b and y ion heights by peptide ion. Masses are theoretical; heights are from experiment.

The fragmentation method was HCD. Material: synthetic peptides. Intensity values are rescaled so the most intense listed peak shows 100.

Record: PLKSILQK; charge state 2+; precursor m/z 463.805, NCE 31
147.11 33 y1
211.14 38 b2
275.17 14 y2
326.72 2 b6^2+
339.24 12 b3
358.74 12 y6^2+
388.26 20 y3
390.75 2 b7^2+
415.28 16 y7^2+
426.27 8 b4
501.34 8 y4
539.36 6 b5
588.37 57 y5
652.44 13 b6
716.47 100 y6
780.50 9 b7
829.55 40 y7

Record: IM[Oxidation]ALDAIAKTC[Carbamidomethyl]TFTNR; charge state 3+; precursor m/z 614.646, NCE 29
175.12 4 y1
261.13 24 b2
332.16 27 b3
390.21 4 y3
445.25 3 b4
514.25 8 y8^2+
522.79 1 b10^2+
537.28 7 y4
549.77 15 y9^2+
560.27 3 b5
606.31 13 y10^2+
631.31 4 b6
638.33 10 y5
641.83 19 y11^2+
699.35 38 y12^2+
744.40 2 b7
755.89 29 y13^2+
791.41 100 y14^2+
798.36 14 y6
864.92 27 y15^2+
899.40 34 y7
1027.50 15 y8
1098.54 22 y9
1211.62 4 y10
1282.66 2 y11
1397.68 2 y12

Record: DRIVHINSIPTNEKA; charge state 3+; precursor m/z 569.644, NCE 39
218.15 24 y2
272.14 7 b2
311.18 63 b5^2+
330.17 5 y6^2+
347.19 5 y3
367.72 17 b6^2+
385.22 7 b3
424.74 56 b7^2+
461.24 10 y4
468.26 50 b8^2+
484.29 53 b4
524.80 4 b9^2+
562.28 7 y5
621.35 100 b5
659.34 41 y6
734.43 10 b6
772.42 3 y7
848.47 5 b7
859.45 3 y8
935.51 8 b8
973.49 2 y9
1048.59 12 b9

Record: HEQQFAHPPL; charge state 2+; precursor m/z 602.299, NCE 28
229.15 24 y2
267.11 14 b2
326.21 100 y3
395.17 3 b3
439.70 16 b7^2+
463.27 3 y4
488.23 5 b8^2+
523.23 4 b4
670.29 5 b5
681.37 2 y6
741.33 24 b6
809.43 2 y7
878.39 49 b7
937.49 8 y8
975.44 1 b8
1066.53 7 y9

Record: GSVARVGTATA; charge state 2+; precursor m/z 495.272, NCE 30
145.06 9 b2
191.10 75 y2
244.13 22 b3
262.14 5 y3
315.17 4 b4
364.71 7 b8^2+
400.22 8 b9^2+
423.25 4 y9^2+
450.75 15 b10^2+
471.27 21 b5
570.34 13 b6
627.36 16 b7
675.38 16 y7
728.40 36 b8
746.42 55 y8
799.44 100 b9
845.48 15 y9
900.49 13 b10

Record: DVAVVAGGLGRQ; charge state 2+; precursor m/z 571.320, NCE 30
147.08 4 y1
215.10 36 b2
286.14 100 b3
303.18 2 y2
360.20 11 y3
379.22 3 y8^2+
385.21 55 b4
473.28 3 y4
484.28 13 b5
530.30 15 y5
555.31 4 b6
587.33 70 y6
658.36 89 y7
757.43 93 y8
856.50 16 y9
927.54 14 y10
995.56 3 b11

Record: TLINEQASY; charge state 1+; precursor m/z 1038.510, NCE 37
182.08 11 y1
215.14 100 b2
269.11 16 y2
328.22 15 b3
340.15 12 y3
442.27 9 b4
468.21 6 y4
571.31 11 b5

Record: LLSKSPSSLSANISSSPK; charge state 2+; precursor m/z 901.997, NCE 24
227.18 4 b2
244.17 12 y2
314.21 8 b3
331.20 4 y3
442.30 34 b4
505.26 7 y5
529.33 53 b5
681.35 6 y14^2+
732.39 4 y7
745.40 19 y15^2+
780.42 3 b16^2+
788.91 64 y16^2+
803.43 5 y8
845.45 10 y17^2+
890.46 13 y9
913.54 9 b9
1003.54 6 y10
1071.60 3 b11
1090.57 4 y11
1274.66 100 y13
1298.73 5 b13
1361.69 57 y14
1385.76 4 b14
1472.80 2 b15
1559.83 5 b16
1576.82 6 y16